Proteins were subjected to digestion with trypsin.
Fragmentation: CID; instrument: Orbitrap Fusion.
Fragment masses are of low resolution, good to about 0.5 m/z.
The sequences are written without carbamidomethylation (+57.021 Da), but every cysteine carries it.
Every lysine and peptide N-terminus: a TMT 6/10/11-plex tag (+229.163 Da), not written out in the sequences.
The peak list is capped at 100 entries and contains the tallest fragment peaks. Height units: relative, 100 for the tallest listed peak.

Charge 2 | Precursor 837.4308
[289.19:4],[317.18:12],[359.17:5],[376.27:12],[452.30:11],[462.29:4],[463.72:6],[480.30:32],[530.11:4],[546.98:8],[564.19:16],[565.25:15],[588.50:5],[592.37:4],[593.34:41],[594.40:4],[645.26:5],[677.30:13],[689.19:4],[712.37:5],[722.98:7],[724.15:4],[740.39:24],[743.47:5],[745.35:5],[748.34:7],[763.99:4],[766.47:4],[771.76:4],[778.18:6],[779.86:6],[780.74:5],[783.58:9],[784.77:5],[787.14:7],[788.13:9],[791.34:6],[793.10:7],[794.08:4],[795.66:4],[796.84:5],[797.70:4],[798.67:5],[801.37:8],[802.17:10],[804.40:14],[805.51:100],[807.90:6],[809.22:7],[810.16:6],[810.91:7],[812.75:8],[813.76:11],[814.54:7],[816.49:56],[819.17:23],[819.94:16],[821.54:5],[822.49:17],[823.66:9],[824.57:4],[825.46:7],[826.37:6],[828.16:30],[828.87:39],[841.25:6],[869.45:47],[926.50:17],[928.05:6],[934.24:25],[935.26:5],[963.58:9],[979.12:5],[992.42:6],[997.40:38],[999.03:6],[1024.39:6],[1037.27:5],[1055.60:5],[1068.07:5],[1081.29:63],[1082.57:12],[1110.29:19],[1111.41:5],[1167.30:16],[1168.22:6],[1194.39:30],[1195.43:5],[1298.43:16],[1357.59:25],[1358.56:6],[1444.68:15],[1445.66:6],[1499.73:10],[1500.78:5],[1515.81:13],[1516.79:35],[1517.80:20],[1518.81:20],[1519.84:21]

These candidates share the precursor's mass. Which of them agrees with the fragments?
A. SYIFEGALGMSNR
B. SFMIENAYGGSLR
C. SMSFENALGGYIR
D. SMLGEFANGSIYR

A: SYIFEGALGMSNR.

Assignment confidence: very high
Fragment annotation: 317.18 [b1]; 359.17 [y3-NH3]; 376.27 [y3]; 452.30 [a2]; 462.29 [b2-H2O]; 480.30 [b2]; 564.19 [y5]; 593.34 [b3]; 594.40 [b3 M+1]; 677.30 [y6]; 712.37 [a4]; 740.39 [b4]; 748.34 [y7]; 805.51 [y8]; 828.16 [p-H2O(2+)]; 869.45 [b5]; 926.50 [b6]; 934.24 [y9]; 935.26 [y9 M+1]; 997.40 [b7]; 1081.29 [y10]; 1082.57 [a8]; 1194.39 [y11]; 1195.43 [y11 M+1]; 1298.43 [b10]; 1357.59 [y12]; 1358.56 [y12 M+1]; 1499.73 [b12]; 1500.78 [b12 M+1]